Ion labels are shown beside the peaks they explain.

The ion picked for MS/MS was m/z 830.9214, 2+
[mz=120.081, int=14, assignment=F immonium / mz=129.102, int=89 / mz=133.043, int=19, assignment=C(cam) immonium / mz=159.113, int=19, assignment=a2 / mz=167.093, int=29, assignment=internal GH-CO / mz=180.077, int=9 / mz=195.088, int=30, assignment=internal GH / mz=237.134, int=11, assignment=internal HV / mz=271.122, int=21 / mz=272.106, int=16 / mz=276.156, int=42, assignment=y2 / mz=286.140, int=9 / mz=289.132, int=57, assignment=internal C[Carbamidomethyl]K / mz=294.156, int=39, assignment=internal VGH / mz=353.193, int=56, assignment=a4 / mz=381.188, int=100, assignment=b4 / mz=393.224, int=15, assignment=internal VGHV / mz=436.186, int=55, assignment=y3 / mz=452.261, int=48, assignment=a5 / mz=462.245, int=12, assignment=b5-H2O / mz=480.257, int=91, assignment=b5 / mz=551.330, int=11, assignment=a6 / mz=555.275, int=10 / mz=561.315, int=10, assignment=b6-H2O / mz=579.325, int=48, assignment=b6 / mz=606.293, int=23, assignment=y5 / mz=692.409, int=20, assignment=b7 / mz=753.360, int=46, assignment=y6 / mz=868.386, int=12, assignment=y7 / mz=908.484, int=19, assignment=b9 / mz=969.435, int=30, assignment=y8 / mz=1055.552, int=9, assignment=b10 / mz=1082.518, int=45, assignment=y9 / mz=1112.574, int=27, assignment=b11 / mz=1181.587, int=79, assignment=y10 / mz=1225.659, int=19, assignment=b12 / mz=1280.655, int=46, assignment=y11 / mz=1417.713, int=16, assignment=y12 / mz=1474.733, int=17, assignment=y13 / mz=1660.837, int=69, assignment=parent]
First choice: SVGHVVLTDFGLC[Carbamidomethyl]KE [high]
Mods: carbamidomethylation on C13
Molecular formula: C73H117N19O23S
Calculated mass: 1659.8290 Da
Precursor error: -0.5 ppm
Bond coverage: 12 of 14
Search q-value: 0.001
Source protein: Serine/threonine-protein kinase Sgk3 (SGK3, Q96BR1)
Protein positions: 296-310

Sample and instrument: The sample was obtained from Homo sapiens. The sample: strain: HEK 293T cells (expression host); material: purified recombinant Sgk3 protein; extract: GluC digest. The protein sample was treated with Glu-C for digestion. The data come from Q Exactive. Fragment peaks have been charge-reduced to 1+ wherever their charge could be determined.